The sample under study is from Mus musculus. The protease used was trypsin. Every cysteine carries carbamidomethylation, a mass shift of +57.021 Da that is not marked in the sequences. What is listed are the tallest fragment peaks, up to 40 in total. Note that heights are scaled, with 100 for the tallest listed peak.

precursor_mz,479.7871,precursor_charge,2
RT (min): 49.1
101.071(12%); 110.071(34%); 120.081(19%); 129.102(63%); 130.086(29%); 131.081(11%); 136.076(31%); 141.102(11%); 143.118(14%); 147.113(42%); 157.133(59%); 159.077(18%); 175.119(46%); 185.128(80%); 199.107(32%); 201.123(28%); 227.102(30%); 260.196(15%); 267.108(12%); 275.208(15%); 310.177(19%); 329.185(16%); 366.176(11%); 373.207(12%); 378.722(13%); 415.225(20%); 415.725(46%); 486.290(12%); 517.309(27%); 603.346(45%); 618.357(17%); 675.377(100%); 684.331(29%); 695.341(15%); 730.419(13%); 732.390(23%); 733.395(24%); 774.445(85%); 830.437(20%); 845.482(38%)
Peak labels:
- 175.119: y1
- 517.309: y5
- 618.357: y6
- 675.377: y7
- 774.445: y8
- 845.482: y9
- 185.128: b2
- 329.185: y7-H2O++
- 378.722: y8-H2O++
- 157.133: a2
- 131.081: int GT-CO
- 159.077: int GT
- 201.123: int TV
Candidate: IAVGTAATVR (99%)
Modified residues: none
Mass error: -1.1 ppm
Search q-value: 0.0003
Source protein: G protein-coupled receptor kinase (GRK6, O70296)
Protein positions: 561-570
Order not shown by the fragments: A6-V9